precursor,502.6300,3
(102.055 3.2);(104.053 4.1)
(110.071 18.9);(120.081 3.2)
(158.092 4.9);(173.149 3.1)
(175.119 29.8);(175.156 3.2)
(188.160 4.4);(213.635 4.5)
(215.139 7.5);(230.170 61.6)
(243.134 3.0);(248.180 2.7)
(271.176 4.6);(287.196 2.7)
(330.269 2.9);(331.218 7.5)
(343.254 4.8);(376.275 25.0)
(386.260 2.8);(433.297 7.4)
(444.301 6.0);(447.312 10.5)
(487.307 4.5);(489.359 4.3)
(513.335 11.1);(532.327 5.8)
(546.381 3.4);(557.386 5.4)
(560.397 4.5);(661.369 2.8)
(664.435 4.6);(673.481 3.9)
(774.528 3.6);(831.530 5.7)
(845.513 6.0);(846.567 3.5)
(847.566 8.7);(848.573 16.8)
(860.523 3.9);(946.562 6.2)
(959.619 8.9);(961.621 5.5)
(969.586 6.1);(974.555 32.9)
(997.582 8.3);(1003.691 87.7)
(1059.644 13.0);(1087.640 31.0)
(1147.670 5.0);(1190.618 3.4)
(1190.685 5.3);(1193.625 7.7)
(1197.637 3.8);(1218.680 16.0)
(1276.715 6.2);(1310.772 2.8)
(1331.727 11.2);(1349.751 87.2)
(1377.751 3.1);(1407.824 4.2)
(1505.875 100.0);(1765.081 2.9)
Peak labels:
y1: 175.119
y4: 532.327
y5: 661.369
y7: 1147.670
b3: 845.513
b4: 974.555
b5: 1087.640
b6: 1218.680
y1-NH3: 158.092
y2-NH3: 271.176
a1: 331.218
a4: 946.562
a5: 1059.644
a6: 1190.685
parent: 1505.875
imm(E): 102.055
imm(M): 104.053
cleaved tag: 230.170
Best match: (+229.16)-EK(+229.16)EELMLR
Match probability: 99%
Molecular formula: C60[13C]8H118N14[15N]2O19S
Theoretical neutral mass: 1504.8689 Da
Precursor mass error: -0.5 ppm
Backbone bonds with an ion: 6 of 7
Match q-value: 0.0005
Measured neutral mass: 1504.868 Da
Order not fixed by the main ion series: K2-E3

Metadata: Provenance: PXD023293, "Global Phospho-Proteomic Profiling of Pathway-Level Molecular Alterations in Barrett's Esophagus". Sample: Homo sapiens. Experimental condition: material: esophageal biopsy; multiplexed: Barrett's esophagus, paired adjacent normal and non-Barrett's control biopsies. Enzyme: trypsin. Note that the instrument was Q Exactive HF-X. The peak lists were processed by MaxQuant, which moves fragments of known charge to their 1+ m/z.